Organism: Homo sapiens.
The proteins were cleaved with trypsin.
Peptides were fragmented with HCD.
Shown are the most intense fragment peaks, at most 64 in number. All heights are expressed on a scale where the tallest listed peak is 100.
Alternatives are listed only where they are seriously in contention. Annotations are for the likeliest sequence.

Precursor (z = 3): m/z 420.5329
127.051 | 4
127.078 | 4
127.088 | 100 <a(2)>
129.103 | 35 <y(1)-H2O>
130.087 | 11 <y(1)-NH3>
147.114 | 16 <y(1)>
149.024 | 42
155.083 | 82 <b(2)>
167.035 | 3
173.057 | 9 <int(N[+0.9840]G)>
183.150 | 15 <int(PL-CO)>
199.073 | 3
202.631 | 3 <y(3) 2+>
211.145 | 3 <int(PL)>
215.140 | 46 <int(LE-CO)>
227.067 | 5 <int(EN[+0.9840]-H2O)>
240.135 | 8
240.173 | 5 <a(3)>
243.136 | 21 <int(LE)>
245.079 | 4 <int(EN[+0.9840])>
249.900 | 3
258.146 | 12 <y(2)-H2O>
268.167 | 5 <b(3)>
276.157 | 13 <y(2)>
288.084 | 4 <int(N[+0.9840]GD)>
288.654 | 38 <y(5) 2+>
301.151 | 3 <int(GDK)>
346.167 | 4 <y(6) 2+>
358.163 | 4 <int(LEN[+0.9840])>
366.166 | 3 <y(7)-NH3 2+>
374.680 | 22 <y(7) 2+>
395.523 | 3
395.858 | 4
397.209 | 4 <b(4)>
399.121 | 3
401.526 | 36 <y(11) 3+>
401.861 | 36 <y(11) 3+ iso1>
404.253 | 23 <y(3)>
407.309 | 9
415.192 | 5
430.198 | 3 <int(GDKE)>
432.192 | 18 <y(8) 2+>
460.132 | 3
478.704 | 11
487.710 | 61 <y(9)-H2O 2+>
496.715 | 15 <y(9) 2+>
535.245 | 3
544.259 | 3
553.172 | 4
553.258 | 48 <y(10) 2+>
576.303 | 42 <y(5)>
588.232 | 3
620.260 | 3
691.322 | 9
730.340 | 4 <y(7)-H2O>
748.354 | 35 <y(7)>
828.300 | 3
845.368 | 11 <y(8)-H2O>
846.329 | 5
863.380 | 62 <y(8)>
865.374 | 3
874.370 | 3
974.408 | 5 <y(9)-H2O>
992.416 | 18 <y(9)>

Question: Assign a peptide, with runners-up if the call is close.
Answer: GPLEN[+0.9840]GDGDKEK, probability 99%